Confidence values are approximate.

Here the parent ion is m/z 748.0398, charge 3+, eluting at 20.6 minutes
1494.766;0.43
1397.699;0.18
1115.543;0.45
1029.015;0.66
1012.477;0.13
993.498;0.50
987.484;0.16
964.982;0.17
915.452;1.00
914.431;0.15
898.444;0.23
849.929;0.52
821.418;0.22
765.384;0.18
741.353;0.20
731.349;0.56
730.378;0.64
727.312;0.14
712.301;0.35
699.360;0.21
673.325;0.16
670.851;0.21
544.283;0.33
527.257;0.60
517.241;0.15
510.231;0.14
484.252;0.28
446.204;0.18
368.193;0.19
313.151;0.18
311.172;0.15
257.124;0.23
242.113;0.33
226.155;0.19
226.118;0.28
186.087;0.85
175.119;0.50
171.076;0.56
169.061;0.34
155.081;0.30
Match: GQAGVMGFPGPKGAAGEP[Oxidation]GKAGER
Posterior probability: 70%
Fragment ions: y1 = 175.119 | y7 = 730.378 | y10 = 987.484 | y12 = 1115.543 | y14^2 = 670.851 | y15 = 1397.699 | y15^2 = 699.360 | y16 = 1494.766 | y17^2 = 821.418 | y18^2 = 849.929 | y19^2 = 915.452 | y20^2 = 964.982 | y21^2 = 993.498 | y22^2 = 1029.015 | b2 = 186.087 | b3 = 257.124 | y9-H2O = 898.444 | b2-NH3 = 169.061 | internal PG = 155.081 | internal P[Oxidation]G = 171.076 | internal PK = 226.155

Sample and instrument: Taxonomy: Homo sapiens. Experimental condition: material: dermis (de-epithelialized skin); extract: 4 M guanidine hydrochloride (integral ECM fraction). Cleaved with trypsin. The data come from Q Exactive.